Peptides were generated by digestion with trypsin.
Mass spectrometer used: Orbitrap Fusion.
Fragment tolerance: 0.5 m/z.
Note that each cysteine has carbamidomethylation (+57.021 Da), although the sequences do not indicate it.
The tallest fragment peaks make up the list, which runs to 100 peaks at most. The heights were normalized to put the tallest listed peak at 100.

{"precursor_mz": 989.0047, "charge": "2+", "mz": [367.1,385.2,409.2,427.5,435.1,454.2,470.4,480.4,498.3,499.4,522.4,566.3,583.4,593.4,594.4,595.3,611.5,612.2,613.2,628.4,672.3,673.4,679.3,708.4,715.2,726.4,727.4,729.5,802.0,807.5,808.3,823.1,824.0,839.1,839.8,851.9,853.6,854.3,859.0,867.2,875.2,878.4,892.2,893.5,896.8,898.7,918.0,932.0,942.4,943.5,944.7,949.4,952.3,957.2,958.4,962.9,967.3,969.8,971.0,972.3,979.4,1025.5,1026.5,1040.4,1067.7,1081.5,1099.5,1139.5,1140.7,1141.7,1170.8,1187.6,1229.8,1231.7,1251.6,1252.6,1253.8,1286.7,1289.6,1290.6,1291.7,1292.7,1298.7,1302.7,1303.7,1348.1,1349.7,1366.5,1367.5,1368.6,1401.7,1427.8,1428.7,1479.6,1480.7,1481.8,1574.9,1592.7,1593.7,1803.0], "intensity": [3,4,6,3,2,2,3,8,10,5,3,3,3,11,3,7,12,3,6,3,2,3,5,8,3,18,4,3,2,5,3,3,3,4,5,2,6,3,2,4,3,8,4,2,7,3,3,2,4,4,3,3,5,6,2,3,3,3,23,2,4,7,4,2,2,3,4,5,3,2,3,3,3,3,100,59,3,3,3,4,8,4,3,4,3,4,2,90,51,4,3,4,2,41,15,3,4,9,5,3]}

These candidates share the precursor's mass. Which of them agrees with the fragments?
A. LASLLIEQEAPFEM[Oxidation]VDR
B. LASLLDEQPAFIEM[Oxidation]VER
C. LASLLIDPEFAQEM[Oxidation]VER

Select C (LASLLIDPEFAQEM[Oxidation]VER).

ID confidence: 0.99
Fragment matches: 679.3 y5, 807.5 y6 +Q, 878.4 y7 +A, 1025.5 y8 +F, 1251.6 y10 +PE, 1366.5 y11 +D, 1479.6 y12 +I, 1592.7 y13 +L, 498.3 b5, 611.5 b6 +I, 726.4 b7 +D, 1170.8 b11, 1298.7 b12 +Q, 1427.8 b13 +E, 1803.0 b16 +M[Oxidation]VE, 1349.7 y11-NH3, 480.4 b5-H2O, 593.4 b6-H2O, 708.4 b7-H2O, 1081.5 b10-H2O, 470.4 a5, 583.4 a6, 727.4 b7 iso1, 1026.5 y8 iso1, 1252.6 y10 iso1, 1367.5 y11 iso1, 1428.7 b13 iso1, 1480.7 y12 iso1, 1593.7 y13 iso1